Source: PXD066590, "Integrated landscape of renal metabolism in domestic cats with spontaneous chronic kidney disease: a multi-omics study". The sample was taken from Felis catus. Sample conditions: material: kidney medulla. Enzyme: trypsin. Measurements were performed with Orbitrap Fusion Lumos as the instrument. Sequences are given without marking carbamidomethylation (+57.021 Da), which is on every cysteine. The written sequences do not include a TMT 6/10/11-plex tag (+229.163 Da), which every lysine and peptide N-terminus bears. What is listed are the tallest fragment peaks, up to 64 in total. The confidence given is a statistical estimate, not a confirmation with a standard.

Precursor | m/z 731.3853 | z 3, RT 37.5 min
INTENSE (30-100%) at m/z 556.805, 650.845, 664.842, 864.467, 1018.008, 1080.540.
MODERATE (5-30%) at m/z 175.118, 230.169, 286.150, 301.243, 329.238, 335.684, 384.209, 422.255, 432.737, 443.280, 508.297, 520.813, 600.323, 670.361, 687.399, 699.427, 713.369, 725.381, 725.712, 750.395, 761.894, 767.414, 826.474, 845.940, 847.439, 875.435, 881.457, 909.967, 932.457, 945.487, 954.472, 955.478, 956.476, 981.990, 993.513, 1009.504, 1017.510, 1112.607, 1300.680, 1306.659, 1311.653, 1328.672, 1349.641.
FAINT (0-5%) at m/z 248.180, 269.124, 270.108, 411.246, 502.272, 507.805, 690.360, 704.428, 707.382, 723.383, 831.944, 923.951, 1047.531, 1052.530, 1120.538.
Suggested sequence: VNPFRPGDSEPPPAAGAQR
Conf.: very strong, 99%
Mods: only the fixed ones
Formula: C93[13C]4H151N28[15N]O29
Precursor error: +0.2 ppm
Backbone bonds with an ion: 14 of 18
Source protein: Zyxin (ZYX, A0ABI7YCF8)
Protein's organism: Felis catus
Observed mass: 2191.134 Da
Residues whose order the peaks leave open: P3-F4, P6-D8, P13-A14
Fragment ions:
ion	m/z
y1+	175.118
cleaved tag	230.169
internal PGD	270.108
y2-NH3+	286.150
a1+	301.243
b1+	329.238
y7++	335.684
y8++	384.209
b5++	422.255
y9++	432.737
b2+	443.280
y5+	502.272
b8++	556.805
b9++	600.323
b10++	664.842
y7+	670.361
b4+	687.399
b11++	713.369
parent-H2O+++	725.381
parent-NH3+++	725.712
y8-NH3+	750.395
b12++	761.894
y8+	767.414
b5-NH3+	826.474
b14++	845.940
y9-NH3+	847.439
y9+	864.467
y17++	875.435
b15++	881.457
b16++	909.967
y18-NH3++	923.951
y18++	932.457
b17++	945.487
y10+	993.513
y11+	1080.540
b8+	1112.607
a10+	1300.680
b10-NH3+	1311.653
b10+	1328.672
y14+	1349.641